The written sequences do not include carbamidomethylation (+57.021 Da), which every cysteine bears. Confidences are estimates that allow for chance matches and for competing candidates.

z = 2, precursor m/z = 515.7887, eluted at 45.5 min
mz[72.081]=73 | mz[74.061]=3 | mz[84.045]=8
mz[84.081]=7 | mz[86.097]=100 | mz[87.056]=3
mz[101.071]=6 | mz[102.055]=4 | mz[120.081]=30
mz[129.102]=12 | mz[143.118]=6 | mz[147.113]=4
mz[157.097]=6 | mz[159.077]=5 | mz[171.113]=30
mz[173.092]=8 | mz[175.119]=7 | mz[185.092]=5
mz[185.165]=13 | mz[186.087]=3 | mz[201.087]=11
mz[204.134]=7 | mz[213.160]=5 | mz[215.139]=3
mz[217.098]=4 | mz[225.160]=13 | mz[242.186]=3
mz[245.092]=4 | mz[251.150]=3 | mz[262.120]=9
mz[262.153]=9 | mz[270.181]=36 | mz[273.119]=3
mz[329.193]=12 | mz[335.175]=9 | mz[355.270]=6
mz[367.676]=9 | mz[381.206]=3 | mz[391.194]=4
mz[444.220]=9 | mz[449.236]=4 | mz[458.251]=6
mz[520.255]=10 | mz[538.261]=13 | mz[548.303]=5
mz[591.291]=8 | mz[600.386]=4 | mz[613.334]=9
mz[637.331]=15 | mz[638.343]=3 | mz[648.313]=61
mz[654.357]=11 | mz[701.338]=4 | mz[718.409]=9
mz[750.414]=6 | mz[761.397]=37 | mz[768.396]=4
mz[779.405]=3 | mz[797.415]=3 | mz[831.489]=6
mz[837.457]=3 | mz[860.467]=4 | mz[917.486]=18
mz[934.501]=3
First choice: IGVIGAGQMGK (99%)
Calculated monoisotopic mass: 1029.5641 Da; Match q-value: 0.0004; Neutral mass: 1029.563 Da
Annotation:
72.08	imm. V
84.05	imm. Q-NH3
84.08	imm. K-NH3
86.10	imm. L/I
101.07	imm. Q
129.10	y1-H2O
143.12	a2
147.11	y1
157.10	internal GV
171.11	b2
185.17	internal VI-CO
186.09	internal GQ
204.13	y2
213.16	internal VI
242.19	a3
270.18	b3
335.18	y3
381.21	y8^2+
520.26	y5
591.29	y6
648.31	y7
761.40	y8
860.47	y9
917.49	y10

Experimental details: Species of origin: Methylocystis hydrogenophila. The sample was digested using trypsin. For these measurements the instrument was Q Exactive.